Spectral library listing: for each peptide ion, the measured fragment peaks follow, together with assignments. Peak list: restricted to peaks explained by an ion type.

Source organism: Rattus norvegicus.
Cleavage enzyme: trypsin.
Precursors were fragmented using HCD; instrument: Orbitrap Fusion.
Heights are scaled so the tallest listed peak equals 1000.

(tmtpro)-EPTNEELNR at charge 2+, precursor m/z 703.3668
BEGIN PEAKS
158.09  176 [y1-NH3]
175.12  631 [y1]
272.14  250 [y2-NH3]
305.21  403 [tag ion]
313.15  100 [PTN internal]
402.25  389 [y3]
406.26  281 [a1]
434.26  869 [b1]
442.19  223 [PTNE internal]
531.29  314 [y4]
571.24  274 [PTNEE internal]
746.40  106 [b4]
875.44  133 [b5]
955.45  143 [y8-NH3]
972.47  1000 [y8]
1004.48  153 [b6]
END PEAKS
Chance of being right: 99%

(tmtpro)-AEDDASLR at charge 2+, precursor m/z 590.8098
BEGIN PEAKS
158.09  132 [y1-NH3]
175.12  607 [y1]
271.18  128 [y2-NH3]
274.10  35 [DAS internal]
288.20  80 [y2]
305.21  42 [tag ion]
342.09  29 [EDD-H2O internal]
348.26  29 [a1]
358.21  68 [y3-NH3]
360.10  38 [EDD internal]
375.24  56 [y3]
376.25  96 [b1]
428.26  50 [y4-H2O]
429.25  42 [y4-NH3]
431.14  36 [EDDA internal]
446.27  1000 [y4]
505.29  62 [b2]
543.29  30 [y5-H2O]
544.27  44 [y5-NH3]
561.30  456 [y5]
620.32  135 [b3]
676.33  96 [y6]
735.35  257 [b4]
806.38  104 [b5]
875.41  80 [b6-H2O]
893.42  83 [b6]
END PEAKS
Chance of being right: 99%

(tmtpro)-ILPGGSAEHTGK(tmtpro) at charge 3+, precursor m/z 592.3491
BEGIN PEAKS
155.08  59 [PG internal]
212.10  111 [PGG internal]
221.10  87 [HT-H2O internal]
239.11  126 [HT internal]
267.11  102 [EH internal]
299.14  78 [PGGS internal]
305.22  330 [tag ion]
364.72  149 [y4-H2O++]
373.73  50 [y4++]
390.30  273 [a1]
418.30  791 [b1]
451.32  237 [y1]
499.22  80 [PGGSAE internal]
503.39  50 [a2]
508.34  561 [y2]
531.38  1000 [b2]
609.39  528 [y3]
613.83  57 [y10-H2O++]
622.83  76 [y10++]
685.46  51 [b4]
728.44  55 [y4-H2O]
742.48  106 [b5]
746.45  134 [y4]
811.50  96 [b6-H2O]
829.51  133 [b6]
900.55  109 [b7]
1029.59  184 [b8]
1244.66  56 [y10]
END PEAKS
Chance of being right: 99%

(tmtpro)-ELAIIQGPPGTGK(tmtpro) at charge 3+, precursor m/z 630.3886
BEGIN PEAKS
155.08  224 [GP internal]
186.09  68 [QG internal]
242.15  62 [IQ internal]
252.13  49 [GPP internal]
299.17  35 [IQG internal]
305.21  106 [tag ion]
373.23  104 [y5-H2O++]
382.24  111 [y5++]
406.26  46 [a1]
421.76  42 [y6-H2O++]
430.76  251 [y6++]
434.26  317 [b1]
451.32  125 [y1]
508.34  239 [y2]
519.35  42 [a2]
547.34  313 [b2]
590.39  82 [a3]
609.39  125 [y3]
618.38  1000 [b3]
648.40  42 [y4-H2O]
666.41  167 [y4]
703.47  105 [a4]
731.46  700 [b4]
745.45  78 [y5-H2O]
763.46  432 [y5]
844.55  135 [b5]
860.52  75 [y6]
917.54  62 [y7]
1029.63  33 [b7]
END PEAKS
Chance of being right: 90%

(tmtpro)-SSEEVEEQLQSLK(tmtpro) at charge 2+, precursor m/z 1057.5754
BEGIN PEAKS
305.21  409 [tag ion]
392.25  309 [b1]
451.32  1000 [y1]
479.28  156 [b2]
564.40  174 [y2]
608.32  204 [b3]
651.44  622 [y3]
737.36  764 [b4]
779.49  223 [y4]
836.43  342 [b5]
892.58  165 [y5]
965.47  337 [b6]
1094.52  293 [b7]
1222.58  342 [b8]
1335.66  178 [b9]
END PEAKS
Chance of being right: 99%